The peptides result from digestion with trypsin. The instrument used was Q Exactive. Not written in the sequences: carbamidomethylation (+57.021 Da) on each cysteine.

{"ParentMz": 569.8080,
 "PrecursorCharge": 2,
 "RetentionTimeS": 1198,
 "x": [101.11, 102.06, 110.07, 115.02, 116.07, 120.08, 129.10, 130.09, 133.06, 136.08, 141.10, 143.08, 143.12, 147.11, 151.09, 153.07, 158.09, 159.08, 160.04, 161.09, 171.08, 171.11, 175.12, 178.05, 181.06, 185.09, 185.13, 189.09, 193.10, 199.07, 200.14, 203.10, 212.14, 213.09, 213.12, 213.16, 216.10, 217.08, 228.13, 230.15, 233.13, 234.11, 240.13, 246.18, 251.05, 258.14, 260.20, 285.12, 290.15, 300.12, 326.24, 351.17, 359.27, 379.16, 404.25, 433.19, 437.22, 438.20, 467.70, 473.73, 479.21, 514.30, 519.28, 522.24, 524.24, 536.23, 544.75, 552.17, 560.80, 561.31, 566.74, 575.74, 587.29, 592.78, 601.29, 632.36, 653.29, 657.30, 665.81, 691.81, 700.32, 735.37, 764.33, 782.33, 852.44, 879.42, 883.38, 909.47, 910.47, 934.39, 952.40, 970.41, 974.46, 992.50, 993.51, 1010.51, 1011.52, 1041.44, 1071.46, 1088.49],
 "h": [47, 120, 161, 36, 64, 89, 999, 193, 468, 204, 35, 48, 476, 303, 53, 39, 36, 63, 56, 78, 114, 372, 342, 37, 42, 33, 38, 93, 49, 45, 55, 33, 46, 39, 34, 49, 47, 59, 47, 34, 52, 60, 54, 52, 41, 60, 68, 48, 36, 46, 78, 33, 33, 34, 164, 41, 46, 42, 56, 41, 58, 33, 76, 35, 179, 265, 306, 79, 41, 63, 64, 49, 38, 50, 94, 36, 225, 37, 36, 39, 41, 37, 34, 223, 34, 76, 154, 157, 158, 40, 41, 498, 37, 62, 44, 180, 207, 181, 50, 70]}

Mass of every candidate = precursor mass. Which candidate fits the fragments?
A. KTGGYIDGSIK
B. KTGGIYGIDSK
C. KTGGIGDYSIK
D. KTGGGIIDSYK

The answer is A, KTGGYIDGSIK. How many b and y ions does each candidate match? 12 for A, 7 for B, 9 for C and 7 for D.

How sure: very high, 99%
Marked peaks: 101.11 [a1], 129.10 [y1-H2O], 130.09 [y1-NH3], 136.08 [imm. Y], 147.11 [y1], 212.14 [b2-H2O], 213.12 [b2-NH3], 230.15 [b2], 260.20 [y2], 404.25 [y4], 519.28 [y5], 560.80 [parent-H2O²⁺], 632.36 [y6], 735.37 [b7], 852.44 [y8], 879.42 [b9], 909.47 [y9], 910.47 [y9 isotope], 992.50 [b10], 1010.51 [y10], 1011.52 [y10 isotope]